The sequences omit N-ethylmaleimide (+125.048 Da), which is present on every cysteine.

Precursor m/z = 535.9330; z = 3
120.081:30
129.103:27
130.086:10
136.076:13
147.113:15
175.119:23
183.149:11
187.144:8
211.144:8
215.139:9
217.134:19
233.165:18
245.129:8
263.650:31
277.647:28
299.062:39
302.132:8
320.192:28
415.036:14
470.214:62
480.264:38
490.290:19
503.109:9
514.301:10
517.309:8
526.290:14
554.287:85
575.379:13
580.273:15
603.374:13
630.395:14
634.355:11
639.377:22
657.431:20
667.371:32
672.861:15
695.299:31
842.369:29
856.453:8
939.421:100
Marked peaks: 120.081 = imm(F), 175.119 = y1, 183.149 = int(IP-28), 211.144 = int(IP), 217.134 = int(PF-28), 245.129 = int(PF), 277.647 = b4^2+, 470.214 = y7^2+, 490.290 = b4-64, 526.290 = a4, 554.287 = b4, 580.273 = y4, 603.374 = b5-64, 639.377 = a5, 667.371 = b5, 695.299 = y5, 842.369 = y6, 939.421 = y7
Sequence: RLM[Oxidation]HIPFDEFER (0.99)
Calculated monoisotopic mass: 1604.7769 Da
Backbone bonds with an ion: 6 of 11
Taxon: Drosophila melanogaster
Precursor neutral mass: 1604.777 Da

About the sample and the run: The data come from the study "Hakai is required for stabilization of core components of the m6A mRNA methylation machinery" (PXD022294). Sample: Drosophila melanogaster. Conditions of this sample: strain: S2R+; material: cells; genotype: control knockdown (lacZ dsRNA). Proteolysis was carried out with trypsin. Instrument: Q Exactive Plus, HCD.